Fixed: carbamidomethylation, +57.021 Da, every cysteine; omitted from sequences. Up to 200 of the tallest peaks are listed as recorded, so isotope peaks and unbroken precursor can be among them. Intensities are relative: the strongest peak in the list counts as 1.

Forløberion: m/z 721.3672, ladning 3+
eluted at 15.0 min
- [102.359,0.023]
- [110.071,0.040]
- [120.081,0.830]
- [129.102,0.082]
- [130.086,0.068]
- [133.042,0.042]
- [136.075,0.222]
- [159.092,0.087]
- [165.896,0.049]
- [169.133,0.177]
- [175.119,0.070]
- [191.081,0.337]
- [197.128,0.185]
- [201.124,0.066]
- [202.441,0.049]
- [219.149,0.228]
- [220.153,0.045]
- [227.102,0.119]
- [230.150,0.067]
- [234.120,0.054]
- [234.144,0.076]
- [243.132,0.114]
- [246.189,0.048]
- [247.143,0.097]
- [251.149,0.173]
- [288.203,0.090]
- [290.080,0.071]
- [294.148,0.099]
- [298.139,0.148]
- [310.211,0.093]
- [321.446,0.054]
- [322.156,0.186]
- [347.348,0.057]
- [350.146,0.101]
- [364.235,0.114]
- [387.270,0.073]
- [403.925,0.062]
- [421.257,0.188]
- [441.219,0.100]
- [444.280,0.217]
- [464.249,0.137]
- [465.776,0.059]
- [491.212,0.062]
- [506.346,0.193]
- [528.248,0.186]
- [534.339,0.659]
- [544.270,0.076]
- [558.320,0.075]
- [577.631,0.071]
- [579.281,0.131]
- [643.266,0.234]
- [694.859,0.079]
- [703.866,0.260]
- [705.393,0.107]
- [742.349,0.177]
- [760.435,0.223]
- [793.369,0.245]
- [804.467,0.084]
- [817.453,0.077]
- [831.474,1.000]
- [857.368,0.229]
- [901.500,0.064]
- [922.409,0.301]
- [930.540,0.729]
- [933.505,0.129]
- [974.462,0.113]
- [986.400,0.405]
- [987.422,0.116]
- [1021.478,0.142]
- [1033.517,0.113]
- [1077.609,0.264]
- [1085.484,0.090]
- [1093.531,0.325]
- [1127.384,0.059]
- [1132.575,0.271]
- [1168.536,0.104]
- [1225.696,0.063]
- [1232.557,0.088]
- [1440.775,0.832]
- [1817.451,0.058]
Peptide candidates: {"LHLGIPEAVFVEDVDSFM[+15.9949]K": "99%"}
Elemental formula: C99H152N22O30S | Calculated mass: 2161.0765 Da | Explained intensity: 57% | Cleavages seen: 14 of 18
Explained peaks: 294.15 = y2, 441.22 = y3, 528.25 = y4, 742.35 = y6, 857.37 = y7, 986.40 = y8, 1085.48 = y9, 1232.56 = y10, 251.15 = b2, 364.24 = b3, 421.26 = b4, 534.34 = b5, 760.44 = b7, 831.47 = b8, 930.54 = b9, 465.78 = b9(2+), 1077.61 = b10, 129.10 = y1-H2O, 130.09 = y1-NH3, 230.15 = y2-CH4SO, 464.25 = y4-CH4SO, 579.28 = y5-CH4SO, 793.37 = y7-CH4SO, 922.41 = y8-CH4SO, 1021.48 = y9-CH4SO, 506.35 = a5, 219.15 = VF-CO internal, 227.10 = PE internal, 247.14 = VF internal, 298.14 = PEA internal, 491.21 = FVED internal, 110.07 = imm. H, 120.08 = imm. F, 220.15 = VF-CO internal M+1

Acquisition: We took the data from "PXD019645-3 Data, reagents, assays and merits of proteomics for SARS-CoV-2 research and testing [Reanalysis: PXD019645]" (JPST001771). The sample: material: cells. The protease here was trypsin. Measurements were performed with Orbitrap Fusion Lumos as the instrument.